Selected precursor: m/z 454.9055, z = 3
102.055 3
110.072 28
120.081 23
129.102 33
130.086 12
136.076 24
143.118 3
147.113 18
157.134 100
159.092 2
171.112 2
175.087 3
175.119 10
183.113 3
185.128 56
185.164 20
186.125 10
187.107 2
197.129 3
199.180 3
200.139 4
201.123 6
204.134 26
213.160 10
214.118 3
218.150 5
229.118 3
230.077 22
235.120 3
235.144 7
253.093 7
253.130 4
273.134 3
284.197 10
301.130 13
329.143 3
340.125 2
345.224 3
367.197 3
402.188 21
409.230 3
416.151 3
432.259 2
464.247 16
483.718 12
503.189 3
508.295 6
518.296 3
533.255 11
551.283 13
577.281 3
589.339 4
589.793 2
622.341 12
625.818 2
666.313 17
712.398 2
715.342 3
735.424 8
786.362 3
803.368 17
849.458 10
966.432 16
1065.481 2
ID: IALVYHDSPYGK
Confidence: near certain
Other contenders: n/a
Calculated mass: 1361.6980 Da
Intensity explained: 73%
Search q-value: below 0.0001
Order not fixed by the main ion series: I1-A2
Fragment ions: 147.113 y1; 204.134 y2; 367.197 y3; 464.247 y4; 551.283 y5; 666.313 y6; 803.368 y7; 402.188 y7²⁺; 966.432 y8; 483.718 y8²⁺; 533.255 y9²⁺; 589.793 y10²⁺; 185.128 b2; 129.102 y1-H2O; 130.086 y1-NH3; 186.125 y2-H2O; 187.107 y2-NH3; 157.134 a2; 185.164 int(LV-CO); 213.160 int(LV); 253.093 int(HD); 273.134 int(YH-CO); 284.197 int(ALV); 301.130 int(YH); 340.125 int(HDS); 503.189 int(YHDS); 110.072 imm H; 136.076 imm Y

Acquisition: The proteins underwent trypsin digestion. Data were collected on Q Exactive.